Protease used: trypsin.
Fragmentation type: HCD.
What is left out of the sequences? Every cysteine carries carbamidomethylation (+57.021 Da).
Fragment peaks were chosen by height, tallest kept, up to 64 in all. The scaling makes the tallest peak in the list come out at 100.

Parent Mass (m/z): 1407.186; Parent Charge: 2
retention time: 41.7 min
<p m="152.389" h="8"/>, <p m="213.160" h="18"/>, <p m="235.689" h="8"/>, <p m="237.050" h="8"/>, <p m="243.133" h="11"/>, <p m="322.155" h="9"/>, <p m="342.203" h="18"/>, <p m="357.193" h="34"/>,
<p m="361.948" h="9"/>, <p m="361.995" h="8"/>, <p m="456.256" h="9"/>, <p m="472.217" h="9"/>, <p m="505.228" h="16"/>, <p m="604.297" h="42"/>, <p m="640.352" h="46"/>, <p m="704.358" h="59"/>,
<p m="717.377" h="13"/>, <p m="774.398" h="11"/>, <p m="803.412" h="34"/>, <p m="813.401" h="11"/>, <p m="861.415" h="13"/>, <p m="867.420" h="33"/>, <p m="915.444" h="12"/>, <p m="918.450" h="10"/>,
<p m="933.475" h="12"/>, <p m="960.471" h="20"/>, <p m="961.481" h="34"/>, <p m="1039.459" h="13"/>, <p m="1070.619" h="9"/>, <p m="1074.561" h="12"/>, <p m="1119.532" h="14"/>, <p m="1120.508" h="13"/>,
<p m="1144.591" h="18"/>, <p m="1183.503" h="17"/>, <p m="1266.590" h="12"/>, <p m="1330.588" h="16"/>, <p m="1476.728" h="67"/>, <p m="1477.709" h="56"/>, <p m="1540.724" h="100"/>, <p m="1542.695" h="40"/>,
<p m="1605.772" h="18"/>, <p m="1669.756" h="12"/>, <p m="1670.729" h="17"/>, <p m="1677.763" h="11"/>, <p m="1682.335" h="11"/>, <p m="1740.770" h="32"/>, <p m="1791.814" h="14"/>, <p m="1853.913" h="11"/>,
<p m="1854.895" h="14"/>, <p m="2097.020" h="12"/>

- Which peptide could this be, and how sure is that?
  VLEFDIGWLAEPIFGSGDYPWVM[+15.9949]R
Estimated probability: 0.99
Competing matches: n/a

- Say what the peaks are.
  213.160  b2
243.133  int. LE
322.155  y2
342.203  b3
357.193  int. IGW
472.217  int. DIGW
505.228  int. LEFD
604.297  b5
640.352  y5-CH4SO
704.358  y5
717.377  b6
774.398  b7
867.420  y6
918.450  y16-H2O++
960.471  b8
1039.459  y8
1144.591  b10
1183.503  y10
1266.590  y11-CH4SO
1330.588  y11
1476.728  y13-CH4SO
1540.724  y13
1605.772  y14-CH4SO
1669.756  y14
1853.913  y16
2097.020  y18

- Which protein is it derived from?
  Klotho (KL, Q9UEF7), residues 752 to 775.